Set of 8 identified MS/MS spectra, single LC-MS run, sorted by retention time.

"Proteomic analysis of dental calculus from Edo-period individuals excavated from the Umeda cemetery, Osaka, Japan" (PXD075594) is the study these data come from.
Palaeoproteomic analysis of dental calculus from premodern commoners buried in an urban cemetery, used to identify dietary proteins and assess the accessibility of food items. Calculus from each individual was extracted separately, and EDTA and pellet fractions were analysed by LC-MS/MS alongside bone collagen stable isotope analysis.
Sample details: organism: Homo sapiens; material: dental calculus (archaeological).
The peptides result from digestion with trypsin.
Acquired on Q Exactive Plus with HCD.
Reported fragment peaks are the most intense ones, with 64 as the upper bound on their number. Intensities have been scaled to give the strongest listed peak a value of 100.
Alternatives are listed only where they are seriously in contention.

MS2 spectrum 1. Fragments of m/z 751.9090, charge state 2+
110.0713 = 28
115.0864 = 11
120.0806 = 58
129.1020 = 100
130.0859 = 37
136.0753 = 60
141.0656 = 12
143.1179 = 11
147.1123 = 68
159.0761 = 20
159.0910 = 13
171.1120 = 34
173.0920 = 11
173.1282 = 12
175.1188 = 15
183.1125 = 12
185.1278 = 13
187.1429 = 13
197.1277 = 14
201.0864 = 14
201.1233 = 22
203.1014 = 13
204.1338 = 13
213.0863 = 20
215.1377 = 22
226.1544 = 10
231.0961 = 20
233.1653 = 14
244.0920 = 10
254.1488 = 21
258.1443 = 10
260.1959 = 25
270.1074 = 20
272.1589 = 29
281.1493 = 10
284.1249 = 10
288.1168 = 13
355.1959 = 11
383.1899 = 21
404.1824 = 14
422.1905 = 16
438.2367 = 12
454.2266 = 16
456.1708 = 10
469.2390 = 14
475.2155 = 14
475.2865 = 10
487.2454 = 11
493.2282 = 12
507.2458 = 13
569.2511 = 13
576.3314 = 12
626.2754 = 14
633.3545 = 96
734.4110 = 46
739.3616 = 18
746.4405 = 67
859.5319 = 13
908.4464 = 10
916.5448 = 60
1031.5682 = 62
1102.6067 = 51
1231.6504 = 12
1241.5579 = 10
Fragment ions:
* 129.1020 = y1-H2O
* 633.3545 = y6
* 147.1123 = y1
* 746.4405 = y7
* 1031.5682 = y10
* 916.5448 = y9
* 1102.6067 = y11
* 130.0859 = y1-NH3
* 171.1120 = b2
* 272.1589 = b3
* 260.1959 = y2
* 215.1377 = int. TI
* 254.1488 = b3-H2O
* 383.1899 = b4-H2O
* 159.0761 = int. GT
* 213.0863 = int. TE-H2O
* 231.0961 = int. TE
* 270.1074 = int. GTE-H2O
* 739.3616 = b8-H2O
* 454.2266 = b5-H2O
* 201.0864 = int. EA
* 626.2754 = b7-H2O
* 197.1277 = int. TI-H2O
* 187.1429 = int. TI-CO
* 569.2511 = b6-H2O
* 203.1014 = int. TE-CO
* 288.1168 = int. GTE
* 1231.6504 = y12
* 141.0656 = int. GT-H2O
* 576.3314 = y5
* 143.1179 = a2
* 173.0920 = int. EA-CO
* 244.0920 = int. ADG
* 475.2865 = y4
Putative IDs:
* LGTEADGLIGTNTIK, 0.99
Modifications: none | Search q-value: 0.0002 | Neutral mass: 1501.803 Da

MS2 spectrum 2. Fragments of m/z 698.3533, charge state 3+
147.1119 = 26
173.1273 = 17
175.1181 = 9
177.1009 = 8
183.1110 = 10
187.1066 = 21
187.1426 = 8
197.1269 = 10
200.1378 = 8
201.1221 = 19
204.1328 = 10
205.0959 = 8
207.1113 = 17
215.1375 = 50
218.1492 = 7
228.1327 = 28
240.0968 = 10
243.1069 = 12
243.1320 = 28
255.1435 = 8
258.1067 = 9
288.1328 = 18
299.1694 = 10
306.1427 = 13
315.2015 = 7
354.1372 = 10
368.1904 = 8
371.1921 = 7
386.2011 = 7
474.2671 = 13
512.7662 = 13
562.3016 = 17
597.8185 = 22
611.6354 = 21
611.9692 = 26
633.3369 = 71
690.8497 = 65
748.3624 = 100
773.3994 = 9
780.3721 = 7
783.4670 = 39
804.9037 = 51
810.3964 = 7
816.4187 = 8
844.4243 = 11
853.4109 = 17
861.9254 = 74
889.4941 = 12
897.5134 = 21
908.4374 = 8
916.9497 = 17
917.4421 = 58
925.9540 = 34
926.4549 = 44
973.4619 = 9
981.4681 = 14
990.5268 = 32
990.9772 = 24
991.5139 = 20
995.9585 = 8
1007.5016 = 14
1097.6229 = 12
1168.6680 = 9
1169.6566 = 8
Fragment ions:
* 748.3624 = y14^2+
* 861.9254 = y16^2+
* 633.3369 = y12^2+
* 690.8497 = y13^2+
* 917.4421 = y17-NH3^2+
* 804.9037 = y15^2+
* 215.1375 = a2
* 926.4549 = y17^2+ isotope
* 925.9540 = y17^2+
* 243.1320 = b2
* 597.8185 = y11^2+
* 288.1328 = int. SAF-H2O
* 562.3016 = y10^2+
* 853.4109 = y16-NH3^2+
* 916.9497 = y17-H2O^2+
* 981.4681 = y18-H2O^2+
* 1007.5016 = y9-NH3
* 512.7662 = y9^2+
* 306.1427 = int. SAF
* 243.1069 = int. QN
* 240.0968 = int. EQ-H2O
* 773.3994 = y7-NH3
* 175.1181 = y1
* 258.1067 = int. EQ
* 255.1435 = y2-NH3
* 371.1921 = b3
Putative IDs:
* IEQNLDDAAVYAGRSAFPR, 0.99
Modifications: none | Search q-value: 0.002 | Neutral mass: 2092.038 Da
Probably co-isolated: INASLNPLVAAQGK [z=2] - y1 147.1119, y2 204.1328, b2 228.1327, b3 299.1694, b4 386.2011, y5 474.2671, y8 783.4670, y9 897.5134, y11 1097.6229, y12 1168.6680

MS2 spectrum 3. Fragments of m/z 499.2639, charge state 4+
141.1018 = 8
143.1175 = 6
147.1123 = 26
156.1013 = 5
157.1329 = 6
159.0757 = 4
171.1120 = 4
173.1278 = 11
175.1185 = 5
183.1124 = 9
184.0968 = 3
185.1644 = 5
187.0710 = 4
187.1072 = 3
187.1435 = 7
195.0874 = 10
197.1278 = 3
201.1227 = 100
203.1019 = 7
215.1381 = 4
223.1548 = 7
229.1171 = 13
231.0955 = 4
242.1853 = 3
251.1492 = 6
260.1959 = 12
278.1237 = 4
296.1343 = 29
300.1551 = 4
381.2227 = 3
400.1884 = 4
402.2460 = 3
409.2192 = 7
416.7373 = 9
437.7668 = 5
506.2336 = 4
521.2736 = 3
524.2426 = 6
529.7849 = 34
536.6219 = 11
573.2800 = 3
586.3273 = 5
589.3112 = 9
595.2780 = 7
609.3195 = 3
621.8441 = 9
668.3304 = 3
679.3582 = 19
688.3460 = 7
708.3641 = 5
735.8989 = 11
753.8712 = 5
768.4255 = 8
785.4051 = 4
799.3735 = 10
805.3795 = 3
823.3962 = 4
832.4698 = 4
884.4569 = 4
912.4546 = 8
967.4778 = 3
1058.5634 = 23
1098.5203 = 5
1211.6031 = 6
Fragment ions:
* 201.1227 = a2
* 529.7849 = y9^2+
* 296.1343 = int. TGH
* 147.1123 = y1
* 1058.5634 = y9
* 679.3582 = y12^2+
* 229.1171 = b2
* 260.1959 = y2
* 536.6219 = y14^3+
* 735.8989 = y13^2+
* 195.0874 = int. GH
* 621.8441 = y11^2+
* 589.3112 = y16^3+
* 416.7373 = y7^2+
* 409.2192 = int. LTGH
* 187.1435 = int. LT-CO
* 223.1548 = int. HI-CO
* 688.3460 = b13^2+
* 251.1492 = int. HI
* 524.2426 = b5
* 586.3273 = y10^2+
* 278.1237 = int. TGH-H2O
* 832.4698 = y7
* 215.1381 = int. LT
* 159.0757 = int. TG
* 506.2336 = b5-H2O
* 300.1551 = int. IDA
* 187.0710 = int. DA
* 823.3962 = b8
* 668.3304 = int. PEGREV
* 197.1278 = int. LT-H2O
* 521.2736 = y9-NH3^2+
* 242.1853 = y2-H2O
* 805.3795 = b8-H2O
Putative IDs:
* DLTGHIDALPEGREVMLK, 0.99
Modifications: none | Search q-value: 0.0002 | Neutral mass: 1993.026 Da

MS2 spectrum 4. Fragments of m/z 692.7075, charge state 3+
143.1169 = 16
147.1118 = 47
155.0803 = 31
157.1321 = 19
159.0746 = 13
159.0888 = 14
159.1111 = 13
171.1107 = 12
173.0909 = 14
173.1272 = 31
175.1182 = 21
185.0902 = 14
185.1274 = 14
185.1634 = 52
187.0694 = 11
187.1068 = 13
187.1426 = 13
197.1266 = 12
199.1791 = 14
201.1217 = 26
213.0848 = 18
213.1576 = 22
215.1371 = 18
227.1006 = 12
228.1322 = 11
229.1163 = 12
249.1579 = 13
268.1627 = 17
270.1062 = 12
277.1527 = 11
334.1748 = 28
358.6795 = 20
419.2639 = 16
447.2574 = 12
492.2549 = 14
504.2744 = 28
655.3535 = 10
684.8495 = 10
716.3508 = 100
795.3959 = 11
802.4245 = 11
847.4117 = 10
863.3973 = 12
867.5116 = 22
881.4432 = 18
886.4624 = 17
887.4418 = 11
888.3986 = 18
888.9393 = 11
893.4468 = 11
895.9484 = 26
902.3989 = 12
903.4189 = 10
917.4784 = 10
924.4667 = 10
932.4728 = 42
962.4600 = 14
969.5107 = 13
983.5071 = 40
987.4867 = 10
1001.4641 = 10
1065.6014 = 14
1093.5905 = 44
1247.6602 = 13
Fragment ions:
* 716.3508 = y6
* 185.1634 = a2
* 1093.5905 = b10
* 932.4728 = y17^2+
* 983.5071 = y9
* 504.2744 = y4
* 213.1576 = b2
* 175.1182 = y1
* 358.6795 = y6^2+
* 886.4624 = y8
* 268.1627 = int. PGL
* 1065.6014 = a10
* 492.2549 = y9^2+
* 1247.6602 = b12
Putative IDs:
* VIAQLRGEPEPGLPDVTER, 0.90
Modifications: none | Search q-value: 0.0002 | Neutral mass: 2075.101 Da

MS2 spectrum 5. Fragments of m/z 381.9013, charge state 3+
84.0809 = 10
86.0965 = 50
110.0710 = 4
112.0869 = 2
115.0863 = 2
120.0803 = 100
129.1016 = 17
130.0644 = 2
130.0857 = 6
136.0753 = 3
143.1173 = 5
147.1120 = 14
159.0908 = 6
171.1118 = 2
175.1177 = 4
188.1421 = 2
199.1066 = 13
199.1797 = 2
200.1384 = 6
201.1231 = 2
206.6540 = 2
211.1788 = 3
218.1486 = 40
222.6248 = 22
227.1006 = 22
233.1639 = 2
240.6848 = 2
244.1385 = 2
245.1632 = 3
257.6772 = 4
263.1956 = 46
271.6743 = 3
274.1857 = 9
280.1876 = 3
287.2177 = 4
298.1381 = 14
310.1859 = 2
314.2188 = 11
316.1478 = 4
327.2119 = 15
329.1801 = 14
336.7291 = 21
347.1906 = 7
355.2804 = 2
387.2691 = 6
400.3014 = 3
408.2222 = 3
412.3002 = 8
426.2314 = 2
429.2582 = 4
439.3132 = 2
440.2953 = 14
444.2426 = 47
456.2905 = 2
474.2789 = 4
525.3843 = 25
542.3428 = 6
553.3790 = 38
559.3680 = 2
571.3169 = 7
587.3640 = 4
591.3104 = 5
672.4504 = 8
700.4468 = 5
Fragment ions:
* 120.0803 = Imm-F
* 86.0965 = Imm-L/I
* 444.2426 = y4
* 218.1486 = y2
* 553.3790 = b5
* 525.3843 = a5
* 222.6248 = y4^2+
* 227.1006 = int. PE
* 129.1016 = y1-H2O
* 327.2119 = b3
* 440.2953 = b4
* 298.1381 = int. PEA
* 147.1120 = y1
* 329.1801 = y3-H2O
* 199.1066 = int. PE-CO
* 84.0809 = Imm-K-NH3
* 412.3002 = a4
* 672.4504 = a6
* 347.1906 = y3
* 130.0857 = y1-NH3
* 200.1384 = y2-H2O
* 143.1173 = a2
* 700.4468 = b6
* 591.3104 = y5
* 310.1859 = b3-NH3
* 171.1118 = b2
* 426.2314 = y4-H2O
* 112.0869 = Imm-R-NH3
* 201.1231 = y2-NH3
Putative IDs:
* GLRLLFPEAK, 0.99
Modifications: none | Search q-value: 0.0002 | Neutral mass: 1142.682 Da

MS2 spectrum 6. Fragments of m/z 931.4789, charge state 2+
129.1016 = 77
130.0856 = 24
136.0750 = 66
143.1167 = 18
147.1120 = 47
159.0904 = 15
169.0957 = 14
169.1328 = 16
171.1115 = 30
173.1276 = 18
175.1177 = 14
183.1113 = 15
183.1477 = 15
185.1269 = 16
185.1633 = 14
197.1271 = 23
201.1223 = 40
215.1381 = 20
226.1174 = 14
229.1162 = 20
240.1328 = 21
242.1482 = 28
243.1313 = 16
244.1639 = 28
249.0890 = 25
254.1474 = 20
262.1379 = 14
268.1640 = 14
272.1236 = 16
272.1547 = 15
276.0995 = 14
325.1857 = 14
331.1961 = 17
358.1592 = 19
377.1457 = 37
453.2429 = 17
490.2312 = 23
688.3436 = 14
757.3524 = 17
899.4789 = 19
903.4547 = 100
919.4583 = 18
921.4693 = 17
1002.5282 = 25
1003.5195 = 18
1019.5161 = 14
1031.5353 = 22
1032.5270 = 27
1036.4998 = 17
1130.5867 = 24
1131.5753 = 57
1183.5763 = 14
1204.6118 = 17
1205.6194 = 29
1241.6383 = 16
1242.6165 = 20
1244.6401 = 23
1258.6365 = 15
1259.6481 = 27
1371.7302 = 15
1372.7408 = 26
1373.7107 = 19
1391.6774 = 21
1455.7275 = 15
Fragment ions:
* 903.4547 = y9
* 129.1016 = y1-H2O
* 1131.5753 = y11
* 147.1120 = y1
* 171.1115 = b2
* 244.1639 = a3
* 1002.5282 = y10
* 130.0856 = y1-NH3
* 1244.6401 = y12
* 1391.6774 = y13
* 240.1328 = int. PAA
* 254.1474 = b3-H2O
* 143.1167 = a2
* 453.2429 = b6-H2O
* 272.1547 = b3
* 276.0995 = int. GAM[Oxidation]
* 262.1379 = y2
* 325.1857 = b4-H2O
* 268.1640 = int. VPA
Putative IDs:
* GLTAGAM[Oxidation]IEVPAASLMADK, 0.90
Modifications: oxidation on M7 | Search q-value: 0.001 | Neutral mass: 1860.943 Da

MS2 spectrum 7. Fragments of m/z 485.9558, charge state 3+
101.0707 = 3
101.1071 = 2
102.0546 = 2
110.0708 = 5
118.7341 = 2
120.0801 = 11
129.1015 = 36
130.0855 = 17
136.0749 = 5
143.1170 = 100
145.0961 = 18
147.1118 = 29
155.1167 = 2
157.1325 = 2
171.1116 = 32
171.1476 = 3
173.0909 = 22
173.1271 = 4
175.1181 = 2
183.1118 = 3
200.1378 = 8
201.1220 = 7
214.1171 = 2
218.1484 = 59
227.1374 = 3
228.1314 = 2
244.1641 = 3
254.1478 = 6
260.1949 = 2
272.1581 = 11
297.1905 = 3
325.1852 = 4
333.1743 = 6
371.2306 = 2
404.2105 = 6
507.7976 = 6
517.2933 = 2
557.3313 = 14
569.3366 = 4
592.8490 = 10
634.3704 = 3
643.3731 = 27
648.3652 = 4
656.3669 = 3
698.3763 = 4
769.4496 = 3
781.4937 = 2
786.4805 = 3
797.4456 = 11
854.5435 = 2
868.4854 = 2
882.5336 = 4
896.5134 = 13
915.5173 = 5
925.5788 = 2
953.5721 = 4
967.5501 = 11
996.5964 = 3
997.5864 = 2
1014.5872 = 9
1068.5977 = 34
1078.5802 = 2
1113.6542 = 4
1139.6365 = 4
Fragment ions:
* 143.1170 = a2
* 218.1484 = y2
* 129.1015 = y1-H2O
* 171.1116 = b2
* 147.1118 = y1
* 643.3731 = y12^2+
* 173.0909 = int. TA
* 145.0961 = int. TA-CO
* 130.0855 = y1-NH3
* 557.3313 = y10^2+
* 272.1581 = b3
* 592.8490 = y11^2+
* 1014.5872 = y9
* 200.1378 = y2-H2O
* 201.1220 = y2-NH3
* 507.7976 = y9^2+
* 333.1743 = y3
* 404.2105 = y4
* 254.1478 = b3-H2O
* 915.5173 = y8
* 1113.6542 = y10
* 325.1852 = b4-H2O
* 769.4496 = y7-NH3
* 634.3704 = y12-H2O^2+
* 244.1641 = a3
* 786.4805 = y7
* 517.2933 = y5
* 102.0546 = Imm-E
* 101.1071 = Imm-K
Putative IDs:
* AVTAVVERLLADAK, 0.99
Modifications: none | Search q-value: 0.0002 | Neutral mass: 1454.846 Da

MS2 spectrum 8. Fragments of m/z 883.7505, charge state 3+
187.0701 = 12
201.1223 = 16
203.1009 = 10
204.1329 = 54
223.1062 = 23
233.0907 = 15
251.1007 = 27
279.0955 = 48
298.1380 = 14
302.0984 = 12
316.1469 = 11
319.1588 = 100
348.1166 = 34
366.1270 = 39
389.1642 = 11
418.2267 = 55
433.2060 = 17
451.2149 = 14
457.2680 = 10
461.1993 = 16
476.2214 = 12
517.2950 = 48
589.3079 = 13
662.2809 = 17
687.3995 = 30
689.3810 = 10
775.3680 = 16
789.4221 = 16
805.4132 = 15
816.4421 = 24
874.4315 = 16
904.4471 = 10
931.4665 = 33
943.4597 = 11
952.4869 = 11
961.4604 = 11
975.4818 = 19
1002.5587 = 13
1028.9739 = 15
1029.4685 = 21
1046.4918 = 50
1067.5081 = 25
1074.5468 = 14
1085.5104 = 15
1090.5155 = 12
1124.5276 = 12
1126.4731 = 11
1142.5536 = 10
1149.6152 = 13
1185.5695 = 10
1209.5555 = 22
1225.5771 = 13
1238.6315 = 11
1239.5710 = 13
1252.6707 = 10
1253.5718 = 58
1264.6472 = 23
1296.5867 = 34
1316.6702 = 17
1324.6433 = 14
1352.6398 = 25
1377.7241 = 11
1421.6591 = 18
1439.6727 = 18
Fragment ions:
* 319.1588 = y3
* 1253.5718 = b11
* 418.2267 = y4
* 204.1329 = y2
* 1046.4918 = y10
* 279.0955 = b2
* 517.2950 = y5
* 366.1270 = b3
* 348.1166 = b3-H2O
* 1296.5867 = y12
* 931.4665 = y9
* 687.3995 = y7
* 251.1007 = a2
* 1352.6398 = b12
* 1067.5081 = b9
* 816.4421 = y8
* 1209.5555 = y11
* 1029.4685 = y10-NH3
* 1439.6727 = b13
* 1421.6591 = b13-H2O
* 201.1223 = int. SI
* 461.1993 = b4-H2O
* 805.4132 = b7
* 1085.5104 = y20^2+
* 1028.9739 = y19^2+
* 1324.6433 = a12
* 298.1380 = int. DSI-H2O
* 1225.5771 = a11
* 1124.5276 = b10
* 302.0984 = int. DGE
* 476.2214 = int. GRFD
* 187.0701 = int. GE
* 952.4869 = b8
* 316.1469 = int. DSI
* 1185.5695 = y22^2+
Putative IDs:
* YDSILGRFDGEVSYDDEGIVVDGK isolated at M+1, 0.90
Modifications: none | Neutral mass: 2648.230 Da (M+1 peak)